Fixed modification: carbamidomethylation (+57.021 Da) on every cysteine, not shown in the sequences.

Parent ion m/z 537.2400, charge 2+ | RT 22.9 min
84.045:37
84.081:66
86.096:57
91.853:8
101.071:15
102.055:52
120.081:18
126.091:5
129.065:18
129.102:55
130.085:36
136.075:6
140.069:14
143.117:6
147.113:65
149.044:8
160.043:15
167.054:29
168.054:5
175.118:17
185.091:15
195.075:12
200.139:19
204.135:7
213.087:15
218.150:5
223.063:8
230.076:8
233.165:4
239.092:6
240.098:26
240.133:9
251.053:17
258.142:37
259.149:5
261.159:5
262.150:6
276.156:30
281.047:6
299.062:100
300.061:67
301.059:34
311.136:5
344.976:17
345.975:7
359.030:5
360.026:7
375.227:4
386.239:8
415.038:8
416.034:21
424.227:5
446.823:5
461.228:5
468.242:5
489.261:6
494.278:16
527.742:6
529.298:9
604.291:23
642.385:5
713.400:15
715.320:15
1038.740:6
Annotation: 147.113 y1, 276.156 y2, 375.227 y3, 489.261 y4, 604.291 y5, 213.087 b2, 129.102 y1-H2O, 130.085 y1-NH3, 258.142 y2-H2O, 715.320 y6-NH3, 195.075 b2-H2O, 84.045 a1, 185.091 a2, 84.081 Imm-K-NH3, 101.071 Imm-Q, 102.055 Imm-E
Best candidate: [Gln->pyro-Glu]-QTEQDNVEK
Probability correct: 0.99
Precursor error: -1.7 ppm | Share of listed intensity explained: 41% | Bond coverage: 6 of 8 | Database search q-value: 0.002 | Neutral mass: 1072.465 Da | Order taken from the database: Q1-T2, E3-Q4

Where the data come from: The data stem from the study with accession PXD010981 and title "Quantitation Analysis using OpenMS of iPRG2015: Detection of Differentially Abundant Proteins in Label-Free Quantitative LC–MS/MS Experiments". Species of origin: Saccharomyces cerevisiae. Benchmark study testing how statistical analysis affects the detection of differentially abundant proteins in label-free LC-MS/MS. Four samples with a constant yeast tryptic digest background were spiked with six proteins at different known amounts, and each sample was analysed in three acquisitions. This project holds the OpenMS analysis exported to mzTab. Sample details: strain: S288c (ATCC 204508); material: tryptic digest of whole cells with spiked-in protein digests; spike-in mixture: sample 1. Protein digestion was performed with trypsin. Instrument: Q Exactive; fragmentation: HCD.